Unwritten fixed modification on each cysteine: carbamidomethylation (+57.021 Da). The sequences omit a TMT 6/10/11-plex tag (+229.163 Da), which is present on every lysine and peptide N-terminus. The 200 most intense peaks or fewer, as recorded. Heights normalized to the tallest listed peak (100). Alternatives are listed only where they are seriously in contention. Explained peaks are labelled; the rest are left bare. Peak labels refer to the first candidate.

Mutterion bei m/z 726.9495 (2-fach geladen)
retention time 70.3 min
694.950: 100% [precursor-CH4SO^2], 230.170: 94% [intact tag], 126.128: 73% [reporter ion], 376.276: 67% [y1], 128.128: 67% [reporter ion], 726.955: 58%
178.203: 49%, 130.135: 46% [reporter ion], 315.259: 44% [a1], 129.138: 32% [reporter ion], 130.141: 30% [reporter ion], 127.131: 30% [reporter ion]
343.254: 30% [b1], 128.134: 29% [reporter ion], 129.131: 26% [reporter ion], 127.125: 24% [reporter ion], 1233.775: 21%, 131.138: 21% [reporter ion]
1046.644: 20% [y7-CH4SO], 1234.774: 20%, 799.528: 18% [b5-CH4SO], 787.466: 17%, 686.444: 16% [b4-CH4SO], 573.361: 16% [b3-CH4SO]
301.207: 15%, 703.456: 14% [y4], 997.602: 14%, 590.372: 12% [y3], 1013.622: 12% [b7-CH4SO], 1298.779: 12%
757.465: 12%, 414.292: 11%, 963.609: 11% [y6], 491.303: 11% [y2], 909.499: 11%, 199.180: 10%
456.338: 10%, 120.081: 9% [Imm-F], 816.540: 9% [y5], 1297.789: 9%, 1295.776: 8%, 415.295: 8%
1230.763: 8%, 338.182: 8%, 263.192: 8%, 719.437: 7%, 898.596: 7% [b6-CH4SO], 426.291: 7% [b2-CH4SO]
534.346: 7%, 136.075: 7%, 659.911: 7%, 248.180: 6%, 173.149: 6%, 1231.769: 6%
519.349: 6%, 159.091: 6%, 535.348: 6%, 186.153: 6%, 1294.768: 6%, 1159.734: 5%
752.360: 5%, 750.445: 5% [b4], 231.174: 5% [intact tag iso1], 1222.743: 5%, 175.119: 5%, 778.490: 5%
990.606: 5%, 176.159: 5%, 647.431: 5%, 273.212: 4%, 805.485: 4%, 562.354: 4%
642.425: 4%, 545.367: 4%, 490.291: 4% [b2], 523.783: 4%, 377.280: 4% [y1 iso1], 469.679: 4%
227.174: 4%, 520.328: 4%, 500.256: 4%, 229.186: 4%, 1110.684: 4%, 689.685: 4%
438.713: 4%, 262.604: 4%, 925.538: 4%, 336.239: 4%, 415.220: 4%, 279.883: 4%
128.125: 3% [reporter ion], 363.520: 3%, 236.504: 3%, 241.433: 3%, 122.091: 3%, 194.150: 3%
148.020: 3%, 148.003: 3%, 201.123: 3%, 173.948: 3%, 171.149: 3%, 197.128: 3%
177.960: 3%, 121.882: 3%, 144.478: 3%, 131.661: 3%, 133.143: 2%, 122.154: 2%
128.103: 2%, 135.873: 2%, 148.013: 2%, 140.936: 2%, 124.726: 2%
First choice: IM[Oxidation]FLLVDK (confidence 0.99)
Error: +1.2 ppm; Intensity explained: 62%; Protein's organism: Mus musculus

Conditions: This sample is of Mus musculus origin. Conditions of this sample: run type: fraction series; material: liver; genotype: Hlcs floxed; time: 24 h fasted; tmt mix: eGFP-injected control and iCre-injected Hlcs liver knockout; fraction: 23. Enzyme: trypsin. Spectra from Orbitrap Fusion Lumos, fragmentation method HCD.